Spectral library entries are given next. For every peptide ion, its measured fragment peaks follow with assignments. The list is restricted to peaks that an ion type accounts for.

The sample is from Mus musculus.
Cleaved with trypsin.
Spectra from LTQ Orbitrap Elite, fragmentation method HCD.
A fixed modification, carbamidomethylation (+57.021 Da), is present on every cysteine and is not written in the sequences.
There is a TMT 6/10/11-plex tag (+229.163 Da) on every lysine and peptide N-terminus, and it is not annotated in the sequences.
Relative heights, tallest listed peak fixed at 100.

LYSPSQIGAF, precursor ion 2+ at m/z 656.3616
101.071	8	imm(Q)
120.081	20	imm(F)
136.076	3	imm(Y)
157.098	3	int(SP-CO)
166.087	38	y1
167.081	8	int(SP-H2O)
171.113	12	int(IG)
185.093	4	int(SP)
214.155	2	int(QI-CO)
230.170	28	intact tag
237.122	8	y2
242.150	4	int(QI)
295.140	6	int(PSQ-H2O)
313.152	6	int(PSQ)
315.260	11	a1
343.254	30	b1
506.318	43	b2
565.356	10	a3
575.340	23	b3-H2O
593.350	100	b3
749.441	9	a5
759.425	26	b5-H2O
777.435	25	b5
877.499	24	a6
887.482	10	b6-H2O
905.494	50	b6
Confidence: 0.99

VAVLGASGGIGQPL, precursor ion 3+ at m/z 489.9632
101.071	4	imm(Q)
132.102	5	y1
143.118	11	int(AV-CO)
145.061	3	int(SG)
171.113	9	int(AV)
186.088	6	int(GQ)
202.083	7	int(SGG)
228.134	4	int(GGI)
229.155	100	y2
230.171	93	intact tag
301.243	10	a1
329.238	28	b1
372.282	3	a2
397.213	3	y4-NH3
400.276	56	b2
471.352	12	a3
499.345	93	b3
612.429	36	b4
669.451	64	b5
712.491	5	a6
740.485	17	b6
827.523	4	b7
866.530	3	b8-H2O
884.543	6	b8
913.563	3	a9
941.561	24	b9
Confidence: 0.99